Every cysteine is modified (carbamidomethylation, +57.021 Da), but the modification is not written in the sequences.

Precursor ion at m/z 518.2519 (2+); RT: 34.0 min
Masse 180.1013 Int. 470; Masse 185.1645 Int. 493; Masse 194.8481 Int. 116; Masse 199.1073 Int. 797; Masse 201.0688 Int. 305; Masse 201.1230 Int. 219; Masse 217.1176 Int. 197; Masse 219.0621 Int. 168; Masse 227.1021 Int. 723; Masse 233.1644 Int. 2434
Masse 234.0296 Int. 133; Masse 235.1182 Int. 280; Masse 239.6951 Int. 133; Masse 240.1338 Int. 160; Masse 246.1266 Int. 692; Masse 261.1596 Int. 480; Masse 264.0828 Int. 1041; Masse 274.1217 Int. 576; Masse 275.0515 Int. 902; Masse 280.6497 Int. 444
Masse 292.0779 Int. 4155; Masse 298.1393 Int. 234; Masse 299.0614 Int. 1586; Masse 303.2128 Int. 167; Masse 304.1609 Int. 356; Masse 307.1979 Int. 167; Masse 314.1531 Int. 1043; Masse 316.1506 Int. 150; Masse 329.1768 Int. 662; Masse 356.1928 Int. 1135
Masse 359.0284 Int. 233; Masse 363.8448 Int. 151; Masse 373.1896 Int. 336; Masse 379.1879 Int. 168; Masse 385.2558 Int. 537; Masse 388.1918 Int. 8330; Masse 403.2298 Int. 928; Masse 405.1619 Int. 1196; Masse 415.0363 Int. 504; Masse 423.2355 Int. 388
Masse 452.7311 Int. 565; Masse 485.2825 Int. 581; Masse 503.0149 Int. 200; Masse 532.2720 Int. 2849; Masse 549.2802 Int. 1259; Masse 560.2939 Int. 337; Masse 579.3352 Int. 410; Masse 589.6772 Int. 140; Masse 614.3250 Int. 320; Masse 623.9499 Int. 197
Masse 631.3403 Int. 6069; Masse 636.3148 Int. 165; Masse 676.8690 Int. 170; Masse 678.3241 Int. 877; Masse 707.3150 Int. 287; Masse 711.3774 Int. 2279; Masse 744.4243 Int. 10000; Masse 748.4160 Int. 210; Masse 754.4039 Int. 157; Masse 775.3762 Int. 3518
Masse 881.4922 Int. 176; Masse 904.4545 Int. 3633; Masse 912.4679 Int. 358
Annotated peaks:
| m/z | ion |
|---|---|
| 304.1609 | y2 +ER |
| 403.2298 | y3 +V |
| 532.2720 | y4 +E |
| 631.3403 | y5 +V |
| 744.4243 | y6 +L |
| 904.4545 | y7 +C |
| 452.7311 | y7++ |
| 292.0779 | b2 +MC |
| 405.1619 | b3 +L |
| 264.0828 | a2 |
| 246.1266 | internal CL-CO |
| 274.1217 | internal CL |
| 373.1896 | internal CLV |
Sequence: MCLVEVER
Posterior probability: 99%
PTMs: only the fixed ones; Chemical formula: C42H74N12O14S2; Calculated monoisotopic mass: 1034.4889 Da; Intensity explained: 48%; Organism: Chaetomium thermophilum; Stretches of unproven order: E7-R8

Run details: Organism of origin: Thermochaetoides thermophila. Sample details: material: purified mitochondrial complex I. Enzyme: trypsin. Instrument: Orbitrap Fusion Lumos, HCD.